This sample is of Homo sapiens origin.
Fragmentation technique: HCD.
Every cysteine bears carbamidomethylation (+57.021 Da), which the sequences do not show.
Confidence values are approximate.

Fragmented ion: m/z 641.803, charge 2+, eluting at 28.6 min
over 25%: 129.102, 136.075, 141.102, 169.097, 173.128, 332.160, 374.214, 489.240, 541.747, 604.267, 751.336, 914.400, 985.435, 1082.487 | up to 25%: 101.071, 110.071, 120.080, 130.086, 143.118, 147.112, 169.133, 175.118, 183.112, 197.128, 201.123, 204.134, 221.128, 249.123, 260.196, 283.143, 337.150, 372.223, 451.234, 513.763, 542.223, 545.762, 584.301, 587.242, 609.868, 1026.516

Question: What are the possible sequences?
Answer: TVPAYFN[Deamidated]DAQR [secure]

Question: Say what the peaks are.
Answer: 175.118 y1 | 374.214 y3 | 489.240 y4 | 604.267 y5 | 751.336 y6 | 914.400 y7 | 985.435 y8 | 1082.487 y9 | 541.747 y9²⁺ | 201.123 b2 | 587.242 y5-NH3 | 183.112 b2-H2O | 173.128 a2 | 141.102 PA-CO internal | 169.097 PA internal | 169.133 VP-CO internal | 197.128 VP internal | 332.160 PAY internal | 101.071 imm(Q) | 120.080 imm(F) | 136.075 imm(Y)